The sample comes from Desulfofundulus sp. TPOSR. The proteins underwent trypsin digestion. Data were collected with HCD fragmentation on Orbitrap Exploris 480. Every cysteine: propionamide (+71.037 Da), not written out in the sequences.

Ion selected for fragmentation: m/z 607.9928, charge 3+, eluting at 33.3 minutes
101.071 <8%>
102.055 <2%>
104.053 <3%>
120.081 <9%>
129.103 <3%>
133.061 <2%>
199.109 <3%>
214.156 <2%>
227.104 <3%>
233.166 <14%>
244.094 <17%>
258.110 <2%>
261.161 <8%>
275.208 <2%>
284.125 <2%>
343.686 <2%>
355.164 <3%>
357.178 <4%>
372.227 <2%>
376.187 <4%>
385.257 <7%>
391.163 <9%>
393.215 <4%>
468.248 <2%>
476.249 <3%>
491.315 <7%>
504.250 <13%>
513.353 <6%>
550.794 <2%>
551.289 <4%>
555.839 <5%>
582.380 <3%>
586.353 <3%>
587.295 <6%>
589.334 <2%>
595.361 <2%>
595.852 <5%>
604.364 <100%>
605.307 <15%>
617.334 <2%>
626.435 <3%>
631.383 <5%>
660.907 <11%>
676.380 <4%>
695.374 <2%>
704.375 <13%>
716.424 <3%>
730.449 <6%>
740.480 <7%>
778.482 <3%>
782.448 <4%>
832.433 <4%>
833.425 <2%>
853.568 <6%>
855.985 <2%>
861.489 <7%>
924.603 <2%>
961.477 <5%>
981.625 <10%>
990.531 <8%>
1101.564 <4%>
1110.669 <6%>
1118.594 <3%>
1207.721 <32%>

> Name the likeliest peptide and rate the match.
* RFAETVQEMVNELKK - 99%

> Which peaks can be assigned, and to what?
- Imm-Q, 101.071
- Imm-E, 102.055
- Imm-M, 104.053
- Imm-F, 120.081
- y_1-H2O, 129.103
- y_2, 275.208
- b_6-H2O^2, 343.686
- int(VQE), 357.178
- y_9-H2O^2, 550.794
- y_9-NH3^2, 551.289
- b_5-H2O, 587.295
- b_5, 605.307
- y_5, 631.383
- a_6, 676.380
- b_6, 704.375
- y_6, 730.449
- b_7, 832.433
- y_14^2, 833.425
- y_7, 861.489
- b_8, 961.477
- y_8, 990.531
- y_9-NH3, 1101.564
- y_9, 1118.594
Another precursor seems to contribute: IFDQIPEGALNIKPIR [z=3] - b_2 261.161, b_3 376.187, y_3 385.257, b_4 504.250, y_4 513.353, b_5 617.334, y_5 626.435, y_6 740.480, y_7 853.568, y_8 924.603, y_9 981.625, y_10 1110.669, y_11 1207.721